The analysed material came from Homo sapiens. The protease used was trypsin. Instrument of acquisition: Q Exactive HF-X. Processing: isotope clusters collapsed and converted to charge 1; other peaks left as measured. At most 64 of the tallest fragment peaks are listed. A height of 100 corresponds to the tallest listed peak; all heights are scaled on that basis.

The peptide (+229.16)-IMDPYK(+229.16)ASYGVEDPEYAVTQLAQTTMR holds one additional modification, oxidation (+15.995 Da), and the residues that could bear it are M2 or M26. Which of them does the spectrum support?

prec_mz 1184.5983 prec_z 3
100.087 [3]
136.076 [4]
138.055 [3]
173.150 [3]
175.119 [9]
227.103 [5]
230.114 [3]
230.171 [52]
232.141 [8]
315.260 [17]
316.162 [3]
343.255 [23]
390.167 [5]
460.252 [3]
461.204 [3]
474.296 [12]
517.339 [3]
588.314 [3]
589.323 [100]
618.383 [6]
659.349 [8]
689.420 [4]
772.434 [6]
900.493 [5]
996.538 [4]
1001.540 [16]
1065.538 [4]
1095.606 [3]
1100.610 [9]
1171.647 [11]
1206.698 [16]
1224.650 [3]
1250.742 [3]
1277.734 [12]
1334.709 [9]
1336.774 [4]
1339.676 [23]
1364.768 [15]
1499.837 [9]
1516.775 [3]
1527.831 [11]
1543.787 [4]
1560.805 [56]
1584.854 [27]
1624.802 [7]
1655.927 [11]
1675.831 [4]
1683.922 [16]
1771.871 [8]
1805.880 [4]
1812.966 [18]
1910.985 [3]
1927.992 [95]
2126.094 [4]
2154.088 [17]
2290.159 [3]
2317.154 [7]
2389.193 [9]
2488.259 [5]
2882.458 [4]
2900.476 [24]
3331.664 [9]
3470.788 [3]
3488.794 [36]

M26, not M2, is consistent with b3 at 589.323, b10 at 1584.854 and b13 at 1927.992. It is on M26, making the peptide (+229.16)-IMDPYK(+229.16)ASYGVEDPEYAVTQLAQTTM(+15.99)R.

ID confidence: almost certain
Peaks accounted for:
m/z 136.076: imm(Y)
m/z 175.119: y1
m/z 227.103: internal PE
m/z 230.114: internal TQ
m/z 230.171: cleaved tag
m/z 315.260: a1
m/z 343.255: b1
m/z 390.167: internal PEY
m/z 460.252: y4-CH4SO
m/z 461.204: internal PEYA
m/z 474.296: b2
m/z 588.314: y5-CH4SO
m/z 589.323: b3
m/z 618.383: internal PYK(+229.16)
m/z 659.349: y6-CH4SO
m/z 689.420: internal PYK(+229.16)A
m/z 772.434: y7-CH4SO
m/z 900.493: y8-CH4SO
m/z 1001.540: y9-CH4SO
m/z 1065.538: y9
m/z 1100.610: y10-CH4SO
m/z 1171.647: y11-CH4SO
m/z 1206.698: b6
m/z 1277.734: b7
m/z 1334.709: y12-CH4SO
m/z 1336.774: a8
m/z 1364.768: b8
m/z 1499.837: a9
m/z 1527.831: b9
m/z 1560.805: y14-CH4SO
m/z 1584.854: b10
m/z 1624.802: y14
m/z 1655.927: a11
m/z 1675.831: y15-CH4SO
m/z 1683.922: b11
m/z 1812.966: b12
m/z 1927.992: b13
m/z 2126.094: a15
m/z 2154.088: b15
m/z 2317.154: b16
m/z 2882.458: b22-H2O
m/z 2900.476: b22